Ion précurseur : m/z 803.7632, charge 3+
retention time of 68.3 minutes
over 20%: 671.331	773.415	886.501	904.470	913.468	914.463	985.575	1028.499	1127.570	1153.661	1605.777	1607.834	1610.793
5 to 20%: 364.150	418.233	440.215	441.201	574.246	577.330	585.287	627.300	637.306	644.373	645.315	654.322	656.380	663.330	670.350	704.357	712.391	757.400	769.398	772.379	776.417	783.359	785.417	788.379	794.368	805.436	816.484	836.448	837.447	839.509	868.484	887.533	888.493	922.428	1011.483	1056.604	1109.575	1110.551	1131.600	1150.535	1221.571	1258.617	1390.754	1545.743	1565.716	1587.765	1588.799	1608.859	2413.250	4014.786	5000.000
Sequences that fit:
* QQVTSQLENVEPAVIEAQQAVK, probability 90%
Molecular formula: C103H173N29O37 | Calculated mass: 2408.2547 Da | Intensity explained: 37%
Fragment matches: y11 (1153.661); b9 (1028.499); b10 (1127.570); y8 (886.501); y7 (773.415); b8 (914.463); y9 (985.575); y15-NH3 (1607.834); y11^2 (577.330); y6 (644.373); y8-H2O (868.484); b7 (785.417); b4-NH3 (440.215); b6-H2O (654.322); y10 (1056.604); b10-NH3 (1110.551); b9-NH3 (1011.483)

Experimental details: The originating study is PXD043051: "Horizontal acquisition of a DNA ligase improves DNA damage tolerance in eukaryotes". The sample originates from Adineta vaga. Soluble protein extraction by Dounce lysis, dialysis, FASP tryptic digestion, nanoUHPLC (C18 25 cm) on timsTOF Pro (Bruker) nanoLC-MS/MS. Proteins were subjected to digestion with trypsin. Measured on timsTOF Pro.